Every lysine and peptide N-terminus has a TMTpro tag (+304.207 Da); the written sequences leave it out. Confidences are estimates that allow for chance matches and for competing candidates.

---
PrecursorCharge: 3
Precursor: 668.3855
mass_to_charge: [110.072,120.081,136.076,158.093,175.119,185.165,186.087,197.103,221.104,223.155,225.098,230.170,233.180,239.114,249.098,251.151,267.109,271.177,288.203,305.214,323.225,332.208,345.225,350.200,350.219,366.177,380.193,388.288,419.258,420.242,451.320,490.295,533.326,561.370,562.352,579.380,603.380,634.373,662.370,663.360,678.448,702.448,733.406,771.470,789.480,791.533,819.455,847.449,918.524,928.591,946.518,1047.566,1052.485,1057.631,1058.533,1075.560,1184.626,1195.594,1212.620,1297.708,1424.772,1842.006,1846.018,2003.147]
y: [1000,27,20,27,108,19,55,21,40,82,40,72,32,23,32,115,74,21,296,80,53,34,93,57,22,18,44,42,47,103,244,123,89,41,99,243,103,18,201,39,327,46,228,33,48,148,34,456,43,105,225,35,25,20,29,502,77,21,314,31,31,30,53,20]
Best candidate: DLQ(+0.98)ANVEHLVQK
How sure: 0.99
Competing matches: none found
Molecular formula: C76[13C]14H149N19[15N]4O27
Mass error: +0.1 ppm
Share of listed intensity explained: 78%
From protein: ATP-dependent 6-phosphofructokinase, muscle type (PFKM, P08237)
Organism: Homo sapiens
Measured neutral mass: 2002.135 Da
Residues whose order the peaks leave open: none
Peak identities:
| m/z | ion |
|---|---|
| 110.072 | imm. H |
| 158.093 | int AN-CO |
| 186.087 | int AN |
| 223.155 | int HL-CO |
| 239.114 | int EH-CO |
| 249.098 | int EH-H2O |
| 251.151 | int HL |
| 267.109 | int EH |
| 305.214 | tag ion |
| 350.219 | int HLV |
| 366.177 | int VEH |
| 380.193 | int EHL |
| 420.242 | b1+ |
| 451.320 | y1+ |
| 533.326 | b2+ |
| 561.370 | y2-H2O+ |
| 562.352 | y2-NH3+ |
| 579.380 | y2+ |
| 634.373 | a3+ |
| 662.370 | b3+ |
| 663.360 | b9++ |
| 678.448 | y3+ |
| 733.406 | b4+ |
| 791.533 | y4+ |
| 819.455 | a5+ |
| 847.449 | b5+ |
| 918.524 | a6+ |
| 928.591 | y5+ |
| 946.518 | b6+ |
| 1047.566 | a7+ |
| 1057.631 | y6+ |
| 1058.533 | b7-NH3+ |
| 1075.560 | b7+ |
| 1184.626 | a8+ |
| 1195.594 | b8-NH3+ |
| 1212.620 | b8+ |
| 1424.772 | b10+ |
| 2003.147 | precursor+ |

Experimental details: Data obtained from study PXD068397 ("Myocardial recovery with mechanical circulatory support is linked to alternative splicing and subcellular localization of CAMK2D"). This sample is of Homo sapiens origin. Proteolytic enzyme: trypsin. The data come from Q Exactive HF-X. Where isotope peaks gave a fragment's charge, it was converted to its singly charged m/z.